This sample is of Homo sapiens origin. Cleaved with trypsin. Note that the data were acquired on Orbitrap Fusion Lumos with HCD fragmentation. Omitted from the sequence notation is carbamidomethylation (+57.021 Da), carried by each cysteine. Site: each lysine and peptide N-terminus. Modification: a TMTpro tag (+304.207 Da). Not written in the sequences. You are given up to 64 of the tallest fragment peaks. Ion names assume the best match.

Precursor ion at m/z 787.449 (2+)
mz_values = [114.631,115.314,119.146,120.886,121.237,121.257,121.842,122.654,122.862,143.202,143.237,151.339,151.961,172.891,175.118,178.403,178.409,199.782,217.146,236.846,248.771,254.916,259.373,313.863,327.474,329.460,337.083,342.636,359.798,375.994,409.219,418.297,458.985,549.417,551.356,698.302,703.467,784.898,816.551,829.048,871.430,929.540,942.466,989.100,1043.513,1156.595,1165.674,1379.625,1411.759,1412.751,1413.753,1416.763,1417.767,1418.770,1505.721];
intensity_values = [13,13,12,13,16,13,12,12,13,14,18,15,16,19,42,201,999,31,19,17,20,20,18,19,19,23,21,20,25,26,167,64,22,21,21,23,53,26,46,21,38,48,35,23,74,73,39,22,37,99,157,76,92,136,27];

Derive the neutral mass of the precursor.
Multiplying (m/z − 1.00728) by 2 gives a neutral mass of 1572.883 Da.

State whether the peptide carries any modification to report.
No, none.

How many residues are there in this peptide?
11 residues long.

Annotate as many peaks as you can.
175.118  y1
409.219  y3
871.430  y7
942.466  y8
1043.513  y9
1156.595  y10
418.297  b1
703.467  b4
816.551  b5
1165.674  b8

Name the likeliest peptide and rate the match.
LITAIYADYAR - very strong